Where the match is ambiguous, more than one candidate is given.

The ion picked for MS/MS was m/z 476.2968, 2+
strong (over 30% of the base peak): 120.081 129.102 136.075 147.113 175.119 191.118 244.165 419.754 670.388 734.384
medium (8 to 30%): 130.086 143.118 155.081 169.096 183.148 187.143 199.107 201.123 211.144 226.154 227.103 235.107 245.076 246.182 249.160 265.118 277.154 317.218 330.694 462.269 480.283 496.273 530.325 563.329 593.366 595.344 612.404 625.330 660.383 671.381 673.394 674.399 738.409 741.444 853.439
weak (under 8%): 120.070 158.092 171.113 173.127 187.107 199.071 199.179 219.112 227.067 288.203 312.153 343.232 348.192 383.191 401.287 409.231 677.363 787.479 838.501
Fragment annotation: 129.102 y1-18 | 130.086 y1-17 | 147.113 y1 | 183.148 a2 | 211.144 b2 | 226.154 y2-18 | 244.165 y2 | 343.232 y3 | 419.754 y8^2+ | 496.273 b5 | 612.404 y6 | 741.444 y7 | 787.479 b8-18 | 838.501 y8
What it could be: {"LPEGVIVPK": "99%"}
Share of listed intensity explained: 25%; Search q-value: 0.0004; Precursor neutral mass: 950.579 Da

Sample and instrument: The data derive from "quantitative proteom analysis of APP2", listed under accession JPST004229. The analysed material came from Arabidopsis thaliana. Proteins were proteolysed with trypsin. The mass spectrometer used was Orbitrap Exploris 480, with HCD as the fragmentation method.